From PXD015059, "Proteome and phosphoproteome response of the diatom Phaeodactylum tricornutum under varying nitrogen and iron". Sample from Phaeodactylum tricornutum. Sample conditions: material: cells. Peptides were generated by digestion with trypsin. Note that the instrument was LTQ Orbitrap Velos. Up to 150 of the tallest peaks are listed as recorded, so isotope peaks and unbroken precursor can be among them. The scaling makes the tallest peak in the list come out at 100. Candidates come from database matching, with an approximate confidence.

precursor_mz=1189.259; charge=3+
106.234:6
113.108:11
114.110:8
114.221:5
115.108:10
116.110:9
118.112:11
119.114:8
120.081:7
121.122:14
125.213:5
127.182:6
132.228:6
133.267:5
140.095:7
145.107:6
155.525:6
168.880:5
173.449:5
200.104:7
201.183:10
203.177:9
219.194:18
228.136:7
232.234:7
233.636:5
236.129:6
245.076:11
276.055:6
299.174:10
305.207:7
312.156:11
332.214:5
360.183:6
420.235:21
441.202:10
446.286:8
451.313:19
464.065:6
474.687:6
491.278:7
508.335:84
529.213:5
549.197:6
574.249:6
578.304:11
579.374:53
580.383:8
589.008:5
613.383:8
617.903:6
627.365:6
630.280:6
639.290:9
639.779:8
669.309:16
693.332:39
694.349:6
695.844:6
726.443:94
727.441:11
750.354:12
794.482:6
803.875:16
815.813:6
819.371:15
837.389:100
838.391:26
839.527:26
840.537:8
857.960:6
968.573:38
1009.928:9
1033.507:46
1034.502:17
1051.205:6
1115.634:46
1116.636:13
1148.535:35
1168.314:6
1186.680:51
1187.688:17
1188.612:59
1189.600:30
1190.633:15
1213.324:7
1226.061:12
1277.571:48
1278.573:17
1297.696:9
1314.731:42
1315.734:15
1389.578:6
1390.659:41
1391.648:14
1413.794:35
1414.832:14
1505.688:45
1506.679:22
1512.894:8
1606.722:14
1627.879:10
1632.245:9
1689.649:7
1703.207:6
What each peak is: 113.108: reporter ion | 114.110: reporter ion | 115.108: reporter ion | 116.110: reporter ion | 118.112: reporter ion | 119.114: reporter ion | 121.122: reporter ion | 200.104: int(QA) | 245.076: int(DE) | 312.156: int(PVD) | 420.235: b1 | 451.313: y1 | 491.278: b2 | 508.335: y2 | 578.304: b3 | 579.374: y3 | 580.383: y3 isotope | 669.309: int(PVDELD) | 693.332: b4 | 726.443: y4 | 727.441: y4 isotope | 750.354: b5 | 819.371: b6-H2O | 837.389: b6 | 838.391: b6 isotope | 839.527: y5 | 840.537: y5 isotope | 968.573: y6 | 1033.507: b8 | 1034.502: b8 isotope | 1115.634: y7 | 1116.636: y7 isotope | 1148.535: b9 | 1186.680: y8 | 1187.688: y8 isotope | 1277.571: b10 | 1278.573: b10 isotope | 1297.696: y9-NH3 | 1314.731: y9 | 1315.734: y9 isotope | 1390.659: b11 | 1413.794: y10 | 1505.688: b12 | 1506.679: b12 isotope | 1512.894: y11 | 1606.722: b13 | 1627.879: y12
Sequence: [iTRAQ8plex]-DASDGSPVDELDTSSGTDVVQAFEIFAGK[iTRAQ8plex]
Est. probability: 0.99
Bonds covered: 24 of 28; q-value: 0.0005; Protein: Uncharacterized protein (PHATRDRAFT_37835, B7G465); Taxon: Phaeodactylum tricornutum; Observed mass: 3564.755 Da; Stretches of unproven order: P7-V8, S14-T17